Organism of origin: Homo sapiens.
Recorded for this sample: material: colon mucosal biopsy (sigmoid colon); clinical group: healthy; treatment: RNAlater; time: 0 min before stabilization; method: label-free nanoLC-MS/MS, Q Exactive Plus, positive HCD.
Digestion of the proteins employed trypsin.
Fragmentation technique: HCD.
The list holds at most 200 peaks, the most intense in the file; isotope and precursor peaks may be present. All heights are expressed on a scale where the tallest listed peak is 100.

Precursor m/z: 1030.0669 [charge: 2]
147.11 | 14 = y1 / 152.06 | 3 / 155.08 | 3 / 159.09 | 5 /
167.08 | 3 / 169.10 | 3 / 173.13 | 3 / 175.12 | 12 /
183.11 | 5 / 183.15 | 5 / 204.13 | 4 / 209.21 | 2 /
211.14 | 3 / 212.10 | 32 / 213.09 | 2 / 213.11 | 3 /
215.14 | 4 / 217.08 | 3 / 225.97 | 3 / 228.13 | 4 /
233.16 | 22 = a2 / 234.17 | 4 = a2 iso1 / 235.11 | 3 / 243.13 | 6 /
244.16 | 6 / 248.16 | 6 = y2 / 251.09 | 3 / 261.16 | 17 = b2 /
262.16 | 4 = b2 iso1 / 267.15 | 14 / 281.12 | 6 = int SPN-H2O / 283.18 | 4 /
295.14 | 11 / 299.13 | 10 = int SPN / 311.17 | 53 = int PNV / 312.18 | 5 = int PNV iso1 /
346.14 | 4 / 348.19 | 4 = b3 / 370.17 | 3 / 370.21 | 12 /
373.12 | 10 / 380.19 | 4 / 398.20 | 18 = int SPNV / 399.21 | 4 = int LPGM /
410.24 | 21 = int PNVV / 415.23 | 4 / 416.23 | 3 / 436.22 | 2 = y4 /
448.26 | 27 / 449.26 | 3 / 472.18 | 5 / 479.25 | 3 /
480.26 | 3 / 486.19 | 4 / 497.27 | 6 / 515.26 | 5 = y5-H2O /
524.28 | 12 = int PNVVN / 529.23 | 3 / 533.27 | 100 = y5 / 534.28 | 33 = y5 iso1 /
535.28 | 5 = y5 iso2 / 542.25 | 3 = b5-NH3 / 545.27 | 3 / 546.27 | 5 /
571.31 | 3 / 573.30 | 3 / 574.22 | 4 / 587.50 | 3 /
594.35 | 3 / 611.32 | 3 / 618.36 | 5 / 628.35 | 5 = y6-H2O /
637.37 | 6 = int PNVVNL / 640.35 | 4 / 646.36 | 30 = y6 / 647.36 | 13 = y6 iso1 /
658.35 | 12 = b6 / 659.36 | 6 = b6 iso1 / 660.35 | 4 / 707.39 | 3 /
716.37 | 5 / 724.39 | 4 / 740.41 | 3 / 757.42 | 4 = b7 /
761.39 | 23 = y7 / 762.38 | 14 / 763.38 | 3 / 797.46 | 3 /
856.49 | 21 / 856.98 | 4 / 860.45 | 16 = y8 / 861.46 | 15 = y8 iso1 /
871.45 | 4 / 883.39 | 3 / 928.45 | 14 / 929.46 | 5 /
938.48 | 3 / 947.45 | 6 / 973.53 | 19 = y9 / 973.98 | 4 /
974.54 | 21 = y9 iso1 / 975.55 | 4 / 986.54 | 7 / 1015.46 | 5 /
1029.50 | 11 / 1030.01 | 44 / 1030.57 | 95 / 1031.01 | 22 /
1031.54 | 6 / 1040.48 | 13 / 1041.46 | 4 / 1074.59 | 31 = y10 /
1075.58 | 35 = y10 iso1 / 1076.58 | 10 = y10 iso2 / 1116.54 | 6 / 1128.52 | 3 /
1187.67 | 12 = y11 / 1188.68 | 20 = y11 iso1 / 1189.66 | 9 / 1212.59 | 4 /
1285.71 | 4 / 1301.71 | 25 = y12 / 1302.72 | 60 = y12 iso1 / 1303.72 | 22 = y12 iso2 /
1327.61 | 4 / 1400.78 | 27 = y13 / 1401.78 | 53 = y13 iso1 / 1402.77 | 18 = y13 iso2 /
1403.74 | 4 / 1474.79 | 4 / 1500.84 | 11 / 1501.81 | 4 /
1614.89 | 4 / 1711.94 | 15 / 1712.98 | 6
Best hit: IFSPNVVNLTLVDLPGMTK via the M+1 peak
P(correct): 50%
Alternative assignments: IFSPNVVN(deam)LTLVDLPGMTK (40%)
Protein match: Dynamin-1-like protein (DNM1L, O00429) | Position in protein: 134-152 | Taxon: Homo sapiens | Neutral mass: 2058.119 Da (M+1 peak)